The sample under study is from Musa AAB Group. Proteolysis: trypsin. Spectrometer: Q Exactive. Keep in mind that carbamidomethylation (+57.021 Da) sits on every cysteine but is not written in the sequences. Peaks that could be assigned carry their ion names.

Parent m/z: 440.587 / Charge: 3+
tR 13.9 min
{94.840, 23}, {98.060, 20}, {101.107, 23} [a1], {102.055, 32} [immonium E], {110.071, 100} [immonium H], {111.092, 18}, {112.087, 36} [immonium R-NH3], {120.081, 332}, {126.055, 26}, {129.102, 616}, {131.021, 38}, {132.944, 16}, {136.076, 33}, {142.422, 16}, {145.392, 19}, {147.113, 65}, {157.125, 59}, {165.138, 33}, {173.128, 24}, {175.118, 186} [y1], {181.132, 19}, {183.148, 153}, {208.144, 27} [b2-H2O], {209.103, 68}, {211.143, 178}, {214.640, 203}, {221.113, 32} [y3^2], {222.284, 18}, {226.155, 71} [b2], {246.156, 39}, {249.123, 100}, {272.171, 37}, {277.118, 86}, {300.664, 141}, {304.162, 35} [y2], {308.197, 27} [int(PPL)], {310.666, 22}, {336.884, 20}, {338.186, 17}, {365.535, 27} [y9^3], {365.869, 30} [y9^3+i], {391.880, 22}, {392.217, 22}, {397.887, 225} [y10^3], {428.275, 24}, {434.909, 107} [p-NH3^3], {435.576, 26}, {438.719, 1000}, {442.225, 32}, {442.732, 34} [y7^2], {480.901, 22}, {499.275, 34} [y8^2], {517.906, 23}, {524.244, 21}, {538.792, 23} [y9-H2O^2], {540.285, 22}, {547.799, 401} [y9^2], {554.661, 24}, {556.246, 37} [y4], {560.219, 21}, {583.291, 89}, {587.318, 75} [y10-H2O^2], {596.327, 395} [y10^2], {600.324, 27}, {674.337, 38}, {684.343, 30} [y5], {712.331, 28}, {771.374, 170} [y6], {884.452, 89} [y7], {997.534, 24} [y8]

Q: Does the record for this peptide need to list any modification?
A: The answer is no.

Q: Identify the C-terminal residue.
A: Arginine (R).

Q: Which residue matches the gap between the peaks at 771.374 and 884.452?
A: The observed gap, 113.078, agrees with the residue mass of leucine or isoleucine (L/I), 113.084.

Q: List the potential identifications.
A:
1. KPPLISKDHER - 99%